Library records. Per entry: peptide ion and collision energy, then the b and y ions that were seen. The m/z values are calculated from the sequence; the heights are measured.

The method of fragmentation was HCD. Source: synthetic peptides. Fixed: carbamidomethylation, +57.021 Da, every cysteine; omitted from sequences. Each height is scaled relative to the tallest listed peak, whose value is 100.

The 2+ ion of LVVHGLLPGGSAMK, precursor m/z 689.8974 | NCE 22
147.113 : 6 y1, 213.160 : 16 b2, 312.228 : 7 b3, 449.287 : 34 b4,
506.309 : 16 b5, 534.287 : 100 y11^2, 583.821 : 88 y12^2, 619.393 : 22 b6,
633.355 : 8 y13^2, 647.318 : 52 y7, 732.477 : 38 b7, 760.402 : 18 y8,
873.486 : 10 y9, 930.508 : 62 y10, 1067.567 : 16 y11, 1101.641 : 5 b12,
1166.635 : 5 y12, 1232.682 : 8 b13

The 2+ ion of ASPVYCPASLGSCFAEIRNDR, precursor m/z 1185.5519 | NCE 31
175.119 : 100 y1, 256.129 : 14 b3, 355.198 : 26 b4, 404.189 : 10 y3,
518.261 : 18 b5, 673.374 : 22 y5, 678.292 : 11 b6, 846.910 : 57 y15^2,
926.925 : 38 y16^2, 1008.457 : 29 y17^2, 1106.517 : 90 y19^2, 1150.033 : 13 y20^2,
1692.812 : 10 y15

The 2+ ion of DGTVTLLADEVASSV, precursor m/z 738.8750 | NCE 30
118.086 : 22 y1, 173.056 : 5 b2, 205.118 : 100 y2, 274.103 : 47 b3,
292.150 : 26 y3, 363.187 : 13 y4, 373.172 : 10 b4, 462.256 : 7 y5,
474.219 : 16 b5, 587.304 : 23 b6, 591.298 : 3 y6, 700.388 : 24 b7,
771.425 : 13 b8, 777.362 : 3 y8, 886.452 : 10 b9, 890.447 : 5 y9,
1015.494 : 27 b10, 1114.563 : 8 b11, 1185.600 : 3 b12

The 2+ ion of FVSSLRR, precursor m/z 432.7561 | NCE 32
175.119 : 92 y1, 247.144 : 42 b2, 266.172 : 8 y4^2, 309.688 : 26 y5^2,
331.220 : 4 y2, 334.176 : 5 b3, 359.222 : 45 y6^2, 421.208 : 2 b4,
531.336 : 12 y4, 618.368 : 100 y5, 690.393 : 22 b6, 717.437 : 15 y6

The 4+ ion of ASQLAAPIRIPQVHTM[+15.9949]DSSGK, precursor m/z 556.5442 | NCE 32
147.113 : 22 y1, 159.076 : 25 b2, 204.134 : 11 y2, 287.135 : 17 b3,
291.166 : 7 y3, 378.198 : 27 y4, 400.219 : 7 b4, 439.687 : 15 y8^2,
491.249 : 4 y13^3, 493.225 : 5 y5, 561.294 : 79 y15^3, 584.974 : 64 y16^3,
601.777 : 10 y11^2, 608.653 : 100 y17^3, 646.347 : 83 y18^3, 741.308 : 19 y7,
841.438 : 50 y15^2, 876.957 : 26 y16^2, 878.367 : 7 y8, 912.475 : 29 y17^2

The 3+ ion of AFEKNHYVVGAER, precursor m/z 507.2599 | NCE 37
175.119 : 32 y1, 219.113 : 16 b2, 304.162 : 3 y2, 348.155 : 2 b3,
364.180 : 13 b6^2, 375.199 : 5 y3, 432.220 : 68 y4, 445.711 : 6 b7^2,
465.743 : 8 y8^2, 476.250 : 1 b4, 495.246 : 1 b8^2, 522.765 : 5 y9^2,
531.289 : 100 y5, 573.291 : 2 b10^2, 586.812 : 6 y10^2, 590.293 : 5 b5,
630.357 : 81 y6, 651.333 : 7 y11^2, 724.868 : 3 y12^2, 727.352 : 36 b6,
793.420 : 41 y7, 890.416 : 2 b7, 930.479 : 14 y8, 1044.522 : 8 y9,
1172.617 : 1 y10

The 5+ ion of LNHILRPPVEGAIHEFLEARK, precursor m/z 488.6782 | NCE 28
147.113 : 72 y1, 187.629 : 71 y3^2, 228.134 : 46 b2, 343.854 : 53 y8^3,
365.193 : 64 b3, 374.251 : 58 y3, 422.761 : 29 b7^2, 424.235 : 28 y11^3,
478.277 : 30 b4, 503.294 : 68 y4, 515.277 : 96 y8^2, 520.822 : 47 b9^2,
559.646 : 92 b15^3, 564.974 : 37 y15^3, 585.343 : 33 b10^2, 608.669 : 70 b16^3,
613.854 : 37 b11^2, 616.378 : 27 y5, 635.849 : 100 y11^2, 646.363 : 21 b17^3,
654.702 : 60 y17^3, 689.378 : 41 b18^3, 692.397 : 48 y18^3, 700.370 : 44 y12^2

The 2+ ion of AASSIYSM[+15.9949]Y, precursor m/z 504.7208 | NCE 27
143.081 : 22 b2, 182.081 : 100 y1, 230.114 : 7 b3, 317.146 : 3 b4,
329.117 : 16 y2, 416.149 : 24 y3, 430.230 : 7 b5, 579.212 : 17 y4,
866.360 : 4 y7

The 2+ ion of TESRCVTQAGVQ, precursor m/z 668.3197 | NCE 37
147.076 : 100 y1, 231.098 : 7 b2, 246.145 : 16 y2, 303.166 : 3 y3,
367.169 : 1 b6^2, 374.203 : 4 y4, 417.692 : 3 b7^2, 474.231 : 7 b4,
481.722 : 4 b8^2, 517.240 : 5 b9^2, 545.751 : 1 b10^2, 634.261 : 8 b5,
733.330 : 13 b6, 834.377 : 12 b7, 962.436 : 18 b8, 1033.473 : 10 b9,
1090.495 : 50 b10, 1105.542 : 5 y10, 1189.563 : 10 b11